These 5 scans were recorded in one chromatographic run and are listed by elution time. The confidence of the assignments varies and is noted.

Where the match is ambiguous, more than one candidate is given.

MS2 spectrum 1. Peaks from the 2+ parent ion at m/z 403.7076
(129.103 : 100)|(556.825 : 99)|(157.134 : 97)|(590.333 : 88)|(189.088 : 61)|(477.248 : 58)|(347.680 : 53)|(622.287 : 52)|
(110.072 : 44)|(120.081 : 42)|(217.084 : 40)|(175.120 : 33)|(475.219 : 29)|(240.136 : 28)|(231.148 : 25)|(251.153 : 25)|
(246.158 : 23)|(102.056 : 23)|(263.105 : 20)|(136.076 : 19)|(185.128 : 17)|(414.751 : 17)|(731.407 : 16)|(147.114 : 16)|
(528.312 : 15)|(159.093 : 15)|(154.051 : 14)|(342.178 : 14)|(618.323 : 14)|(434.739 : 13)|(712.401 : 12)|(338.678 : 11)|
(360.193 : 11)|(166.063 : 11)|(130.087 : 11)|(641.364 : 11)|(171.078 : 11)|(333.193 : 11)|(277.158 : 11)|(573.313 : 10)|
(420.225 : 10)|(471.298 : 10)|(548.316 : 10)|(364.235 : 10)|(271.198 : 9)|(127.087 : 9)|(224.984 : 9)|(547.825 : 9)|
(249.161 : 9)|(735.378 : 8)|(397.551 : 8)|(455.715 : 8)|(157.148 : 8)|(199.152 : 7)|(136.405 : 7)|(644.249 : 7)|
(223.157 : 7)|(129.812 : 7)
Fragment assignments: y1 147.11, y2 333.19, y3 420.23, y4 477.25, y5 590.33, y6++ 360.19, b2 217.08, y1-H2O 129.10, y1-NH3 130.09, y5-NH3 573.31, a2 189.09, imm(E) 102.06, imm(W) 159.09
Suggested sequence: SEIGSWK
Probability: 95%

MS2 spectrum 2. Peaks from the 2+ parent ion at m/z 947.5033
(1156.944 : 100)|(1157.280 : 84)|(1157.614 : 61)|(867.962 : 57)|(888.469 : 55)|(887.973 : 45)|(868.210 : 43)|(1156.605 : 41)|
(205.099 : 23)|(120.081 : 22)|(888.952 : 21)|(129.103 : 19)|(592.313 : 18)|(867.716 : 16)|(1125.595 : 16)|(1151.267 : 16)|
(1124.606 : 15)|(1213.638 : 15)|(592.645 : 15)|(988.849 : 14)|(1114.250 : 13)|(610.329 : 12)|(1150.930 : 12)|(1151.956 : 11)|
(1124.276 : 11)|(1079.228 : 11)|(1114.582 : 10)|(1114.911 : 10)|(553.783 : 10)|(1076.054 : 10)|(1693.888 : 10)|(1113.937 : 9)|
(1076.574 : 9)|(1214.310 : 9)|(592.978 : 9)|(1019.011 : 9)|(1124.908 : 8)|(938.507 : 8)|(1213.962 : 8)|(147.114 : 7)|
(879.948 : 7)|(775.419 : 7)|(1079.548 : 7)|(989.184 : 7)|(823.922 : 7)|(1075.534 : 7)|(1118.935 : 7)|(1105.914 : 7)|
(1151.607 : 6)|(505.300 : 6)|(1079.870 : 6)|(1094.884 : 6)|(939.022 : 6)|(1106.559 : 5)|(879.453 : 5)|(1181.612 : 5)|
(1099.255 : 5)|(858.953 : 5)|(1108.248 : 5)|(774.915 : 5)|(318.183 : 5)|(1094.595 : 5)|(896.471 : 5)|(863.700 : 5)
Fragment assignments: no assignments
Suggested sequence: no peptide assigned

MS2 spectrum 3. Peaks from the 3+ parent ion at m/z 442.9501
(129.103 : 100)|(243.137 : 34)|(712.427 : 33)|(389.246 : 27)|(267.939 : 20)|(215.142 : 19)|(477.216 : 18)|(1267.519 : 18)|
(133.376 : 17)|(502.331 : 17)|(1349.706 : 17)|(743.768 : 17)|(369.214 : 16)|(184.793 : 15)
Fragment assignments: y3 389.25, y4 502.33, b2 243.14, b6 712.43, a2 215.14
Suggested sequence: LELKDLLLKEL
Probability: 90%

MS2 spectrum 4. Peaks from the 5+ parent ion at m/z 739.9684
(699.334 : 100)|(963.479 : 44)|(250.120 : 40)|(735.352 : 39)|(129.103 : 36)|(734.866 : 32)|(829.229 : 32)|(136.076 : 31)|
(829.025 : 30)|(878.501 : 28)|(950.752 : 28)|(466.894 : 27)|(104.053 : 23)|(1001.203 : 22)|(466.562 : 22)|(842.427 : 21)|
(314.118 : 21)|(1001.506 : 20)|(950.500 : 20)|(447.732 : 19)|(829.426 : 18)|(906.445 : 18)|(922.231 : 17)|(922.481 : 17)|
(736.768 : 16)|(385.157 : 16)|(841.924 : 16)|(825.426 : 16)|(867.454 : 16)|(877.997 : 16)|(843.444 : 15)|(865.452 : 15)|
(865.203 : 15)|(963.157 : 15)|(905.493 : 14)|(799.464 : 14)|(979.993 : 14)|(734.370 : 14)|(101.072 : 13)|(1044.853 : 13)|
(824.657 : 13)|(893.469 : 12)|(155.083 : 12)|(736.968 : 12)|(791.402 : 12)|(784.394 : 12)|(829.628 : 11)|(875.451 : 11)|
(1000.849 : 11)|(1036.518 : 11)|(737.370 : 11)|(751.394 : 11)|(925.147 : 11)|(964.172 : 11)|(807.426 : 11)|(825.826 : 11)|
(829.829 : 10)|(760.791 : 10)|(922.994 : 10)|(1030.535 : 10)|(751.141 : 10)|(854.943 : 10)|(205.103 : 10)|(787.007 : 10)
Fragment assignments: y8++ 447.73, y12++ 699.33, y12+++ 466.56, y13++ 734.87, y14++ 791.40, y15++ 841.92, y16++ 906.45, y17++ 979.99, y18++ 1036.52, y22+++ 843.44, y25+++ 963.16, y26+++ 1000.85, b3-NH3 314.12, b4-NH3 385.16, a1 101.07, imm(M) 104.05, imm(Y) 136.08, y12+++ isotope 466.89, y15++ isotope 842.43
Suggested sequence: QAMAYMLDEDTVKKLFETIAPQYDGRQGGYTR
Probability: 90%

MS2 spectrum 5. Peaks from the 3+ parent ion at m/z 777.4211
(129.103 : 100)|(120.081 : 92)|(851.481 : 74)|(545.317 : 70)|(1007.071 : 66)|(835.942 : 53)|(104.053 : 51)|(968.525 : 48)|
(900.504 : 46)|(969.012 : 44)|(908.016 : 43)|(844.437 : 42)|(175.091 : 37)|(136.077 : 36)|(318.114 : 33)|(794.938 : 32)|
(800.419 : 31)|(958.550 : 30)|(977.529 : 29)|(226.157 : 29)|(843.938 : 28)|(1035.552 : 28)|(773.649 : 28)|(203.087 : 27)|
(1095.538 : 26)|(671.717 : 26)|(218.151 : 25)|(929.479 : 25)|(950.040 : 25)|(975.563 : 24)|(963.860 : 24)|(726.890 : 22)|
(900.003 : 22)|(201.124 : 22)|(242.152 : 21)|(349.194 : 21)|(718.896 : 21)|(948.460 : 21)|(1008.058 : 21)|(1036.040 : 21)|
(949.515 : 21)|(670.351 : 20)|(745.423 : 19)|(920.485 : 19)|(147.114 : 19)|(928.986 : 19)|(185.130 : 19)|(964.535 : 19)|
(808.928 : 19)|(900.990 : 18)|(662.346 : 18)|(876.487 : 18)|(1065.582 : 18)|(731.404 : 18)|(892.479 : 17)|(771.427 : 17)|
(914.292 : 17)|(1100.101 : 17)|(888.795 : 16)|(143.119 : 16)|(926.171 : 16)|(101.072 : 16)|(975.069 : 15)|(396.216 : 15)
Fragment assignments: y1 147.11, y2 218.15, y3 349.19, y5 545.32, y7 745.42, y14++ 794.94, y15++ 851.48, y16++ 908.02, y17++ 958.55, y18++ 1007.07, y18+++ 671.72, y20++ 1100.10, b2 203.09, b3 318.11, y1-H2O 129.10, y2-NH3 201.12, y17-NH3++ 950.04, y18-CH4SO++ 975.07, a2 175.09, parent-H2O+++ 771.43, imm(Q) 101.07, imm(M) 104.05, y18-CH4SO++ isotope 975.56
Suggested sequence: MADPTIIQRIM[Oxidation]EAVSIPVMAK
Probability: 99%

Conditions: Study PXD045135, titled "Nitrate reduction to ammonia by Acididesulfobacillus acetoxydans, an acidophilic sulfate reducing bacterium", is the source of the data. This one is from Acididesulfobacillus acetoxydans. Recorded for this sample: strain: DSM 29876; material: cells; medium: anoxic basal medium with glycerol and yeast extract; time: mid-exponential phase; treatment: sulfate as electron acceptor (20 mM sulfate). Peptides were produced with trypsin as the protease. The mass spectrometer used was Orbitrap Exploris 480, with HCD as the fragmentation method.